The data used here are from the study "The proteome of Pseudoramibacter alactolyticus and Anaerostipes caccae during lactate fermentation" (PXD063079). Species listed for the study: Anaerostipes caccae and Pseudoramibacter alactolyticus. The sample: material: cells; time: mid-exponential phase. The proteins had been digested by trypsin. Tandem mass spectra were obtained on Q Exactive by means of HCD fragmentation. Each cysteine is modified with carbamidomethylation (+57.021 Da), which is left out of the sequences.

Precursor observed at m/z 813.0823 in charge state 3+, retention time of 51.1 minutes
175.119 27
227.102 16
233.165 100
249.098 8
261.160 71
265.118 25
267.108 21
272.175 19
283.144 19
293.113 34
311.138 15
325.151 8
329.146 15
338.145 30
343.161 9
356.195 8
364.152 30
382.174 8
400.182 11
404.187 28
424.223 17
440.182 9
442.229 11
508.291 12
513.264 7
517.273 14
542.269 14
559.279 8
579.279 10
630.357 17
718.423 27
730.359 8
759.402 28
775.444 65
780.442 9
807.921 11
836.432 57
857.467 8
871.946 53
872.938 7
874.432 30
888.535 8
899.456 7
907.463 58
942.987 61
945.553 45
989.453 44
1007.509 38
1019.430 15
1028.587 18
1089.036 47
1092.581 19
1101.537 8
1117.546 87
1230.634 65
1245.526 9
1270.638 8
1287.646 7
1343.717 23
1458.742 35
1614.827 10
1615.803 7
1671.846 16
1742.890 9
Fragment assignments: 175.12 y(1)+, 233.17 a(2)+, 261.16 b(2)+, 265.12 internal-YE-CO, 283.14 internal-FY-CO, 293.11 internal-YE, 311.14 internal-FY, 329.15 internal-GGVD, 343.16 internal-EAAA, 364.15 internal-YEA, 404.19 y(4)+, 424.22 b(3)+, 440.18 internal-FYE, 517.27 y(5)+, 559.28 y(10)++, 630.36 y(6)+, 759.40 y(7)+, 807.92 y(15)++, 836.43 y(16)++, 871.95 y(17)++, 874.43 y(8)+, 907.46 y(18)++, 942.99 y(19)++, 989.45 y(9)+, 1007.51 y(20)++, 1089.04 y(21)++, 1117.55 y(10)+, 1230.63 y(11)+, 1343.72 y(12)+, 1458.74 y(13)+, 1614.83 y(15)+, 1671.85 y(16)+, 1742.89 y(17)+
Peptide call: LFYEAAAGGVDIIKDDELIGGDR
Confidence: almost certain, 99%
Other contenders: -
Modified residues: none | Elemental formula: C108H169N27O37 | Monoisotopic mass: 2436.2173 Da | Mass error: +3.2 ppm | Explained intensity: 71% | Bond coverage: 18 of 22 | Source protein: Ribulose bisphosphate carboxylase large chain, catalytic domain protein (HMP0721_2045, E6MJ60) | Position in protein: 187-209 | Taxon: Pseudoramibacter alactolyticus | Precursor neutral mass: 2436.225 Da | Order not fixed by the main ion series: L1-F2, G9-V10, G20-D22
Probable second peptide in the scan: WIGGTSAGCEPEVM[+15.9949]GLGPIYAVR/3 at m/z 812.73, with 508.29 y(4)+, 718.42 y(6)+, 775.44 y(7)+, 888.54 y(8)+, 945.55 y(9)+, 1019.43 b(10)+, 1092.58 y(10)+, 1245.53 b(12)+